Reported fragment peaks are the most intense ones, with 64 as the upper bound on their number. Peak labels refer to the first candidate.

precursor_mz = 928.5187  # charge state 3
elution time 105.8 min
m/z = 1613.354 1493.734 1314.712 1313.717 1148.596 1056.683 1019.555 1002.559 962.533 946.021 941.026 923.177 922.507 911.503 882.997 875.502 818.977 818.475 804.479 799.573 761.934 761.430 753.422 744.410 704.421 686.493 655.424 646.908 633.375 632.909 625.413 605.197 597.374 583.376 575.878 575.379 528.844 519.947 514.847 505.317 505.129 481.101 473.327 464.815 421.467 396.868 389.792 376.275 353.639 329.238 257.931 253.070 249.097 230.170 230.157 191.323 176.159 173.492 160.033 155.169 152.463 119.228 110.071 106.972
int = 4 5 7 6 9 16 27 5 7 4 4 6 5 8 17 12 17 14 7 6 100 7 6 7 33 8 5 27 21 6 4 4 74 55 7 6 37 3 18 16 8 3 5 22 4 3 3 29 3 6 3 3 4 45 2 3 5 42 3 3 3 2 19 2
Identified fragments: [(110.071, "imm(H)"), (230.170, "cleaved tag"), (329.238, "b1"), (376.275, "y1"), (464.815, "b4²⁺"), (505.317, "y2"), (528.844, "b5²⁺"), (597.374, "b6²⁺"), (633.375, "y3"), (646.908, "b7²⁺"), (686.493, "b2"), (704.421, "b8²⁺"), (744.410, "y4-H2O"), (753.422, "b9-NH3²⁺"), (761.934, "b9²⁺"), (799.573, "b3"), (818.475, "b10²⁺"), (818.977, "b10²⁺ iso1"), (875.502, "y5"), (882.997, "b11²⁺"), (911.503, "b12²⁺"), (922.507, "precursor-H2O³⁺"), (946.021, "b13-H2O²⁺"), (962.533, "y6"), (1002.559, "b14-H2O²⁺"), (1019.555, "y7"), (1056.683, "b5"), (1148.596, "y8")]
Matches:
1) [TMT6plex]-VK[TMT6plex]LEQHVDDLEGSLEQEK[TMT6plex]	99%
Intensity explained: 70%
Bonds covered: 16 of 17
Measured neutral mass: 2782.534 Da
Order not fixed by the main ion series: L14-E15

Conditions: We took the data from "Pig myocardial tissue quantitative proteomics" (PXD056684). The sample derives from Sus scrofa domesticus. Experimental condition: strain: Large White; material: myocardial tissue. The sample was digested using trypsin. Data were collected with HCD fragmentation on Orbitrap Fusion.